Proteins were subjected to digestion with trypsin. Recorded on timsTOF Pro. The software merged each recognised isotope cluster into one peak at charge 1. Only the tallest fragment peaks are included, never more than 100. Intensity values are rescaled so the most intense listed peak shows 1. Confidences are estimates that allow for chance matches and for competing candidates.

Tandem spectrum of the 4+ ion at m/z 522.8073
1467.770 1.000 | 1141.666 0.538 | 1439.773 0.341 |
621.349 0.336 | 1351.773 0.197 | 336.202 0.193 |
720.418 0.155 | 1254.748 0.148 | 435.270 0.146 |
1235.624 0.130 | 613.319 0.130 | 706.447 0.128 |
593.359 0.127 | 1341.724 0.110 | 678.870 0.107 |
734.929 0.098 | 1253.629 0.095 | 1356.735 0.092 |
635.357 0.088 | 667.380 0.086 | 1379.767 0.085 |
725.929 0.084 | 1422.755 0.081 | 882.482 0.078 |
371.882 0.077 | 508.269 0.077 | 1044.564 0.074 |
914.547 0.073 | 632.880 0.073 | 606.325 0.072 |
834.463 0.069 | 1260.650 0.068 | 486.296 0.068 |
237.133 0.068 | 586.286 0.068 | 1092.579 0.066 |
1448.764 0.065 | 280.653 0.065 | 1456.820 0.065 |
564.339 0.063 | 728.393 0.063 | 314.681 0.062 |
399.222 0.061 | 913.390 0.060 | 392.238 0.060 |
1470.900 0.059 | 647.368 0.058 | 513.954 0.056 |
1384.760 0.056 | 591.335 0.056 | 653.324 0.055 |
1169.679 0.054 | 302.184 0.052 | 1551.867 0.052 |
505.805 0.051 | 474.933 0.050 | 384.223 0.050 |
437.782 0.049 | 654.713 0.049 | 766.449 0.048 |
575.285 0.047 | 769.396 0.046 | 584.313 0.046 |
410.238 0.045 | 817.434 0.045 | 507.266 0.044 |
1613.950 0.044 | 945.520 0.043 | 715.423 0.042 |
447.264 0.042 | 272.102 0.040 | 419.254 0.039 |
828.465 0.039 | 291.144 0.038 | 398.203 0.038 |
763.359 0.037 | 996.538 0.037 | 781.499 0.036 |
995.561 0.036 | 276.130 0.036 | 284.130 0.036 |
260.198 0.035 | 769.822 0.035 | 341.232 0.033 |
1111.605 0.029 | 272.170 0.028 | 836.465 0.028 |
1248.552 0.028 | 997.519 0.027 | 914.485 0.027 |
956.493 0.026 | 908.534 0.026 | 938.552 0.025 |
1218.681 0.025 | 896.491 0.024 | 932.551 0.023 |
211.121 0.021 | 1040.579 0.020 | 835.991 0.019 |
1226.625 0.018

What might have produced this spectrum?
VHVVWVNIGGLHAAVYLLK [0.99]

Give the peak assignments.
- 237.133: b2
- 260.198: y2
- 336.202: b3
- 384.223: int. VNIG
- 435.270: b4
- 505.805: y9-NH3^2+
- 593.359: a5
- 621.349: b5
- 647.368: b12-H2O^2+
- 706.447: y6
- 720.418: b6
- 725.929: y14-NH3^2+
- 817.434: b7-NH3
- 834.463: b7
- 914.547: y8
- 1044.564: b10-NH3
- 1141.666: y11
- 1254.748: y12
- 1351.773: y13-NH3